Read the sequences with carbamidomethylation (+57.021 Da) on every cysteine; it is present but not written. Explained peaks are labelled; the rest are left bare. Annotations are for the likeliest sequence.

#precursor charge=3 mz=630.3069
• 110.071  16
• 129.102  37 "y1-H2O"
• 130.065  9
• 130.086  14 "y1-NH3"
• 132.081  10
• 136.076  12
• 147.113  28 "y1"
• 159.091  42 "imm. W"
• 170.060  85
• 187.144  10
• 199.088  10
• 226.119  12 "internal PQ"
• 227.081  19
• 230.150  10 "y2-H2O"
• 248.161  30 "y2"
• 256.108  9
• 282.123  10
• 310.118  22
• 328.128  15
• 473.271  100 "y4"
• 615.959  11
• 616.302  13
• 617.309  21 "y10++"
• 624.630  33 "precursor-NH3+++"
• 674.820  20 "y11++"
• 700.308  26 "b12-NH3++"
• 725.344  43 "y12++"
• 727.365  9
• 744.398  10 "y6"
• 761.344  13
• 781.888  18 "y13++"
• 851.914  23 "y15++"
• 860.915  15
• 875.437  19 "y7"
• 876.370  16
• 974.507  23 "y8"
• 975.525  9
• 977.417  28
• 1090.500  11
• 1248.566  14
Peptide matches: {"WGT[Dehydrated]LTDCVVMRDPQTK": "90%"}
Mods: dehydration on T3 | Chemical formula: C81H129N23O25S2 | Error: +0.9 ppm | Backbone bonds with an ion: 11 of 15 | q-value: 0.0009 | Neutral mass: 1887.899 Da | Residues the ladder does not order: G2-T3, C7-V8, R11-D12, P13-Q14

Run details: Species in the dataset: Homo sapiens and Mus musculus. Experimental condition: strain: C57BL/6; material: cerebellum; genotype: Sacs knockout; extract: whole tissue lysate (8 M urea); method: Orbitrap Exploris 480. The proteins were cleaved with trypsin. Ion dissociation was performed by HCD.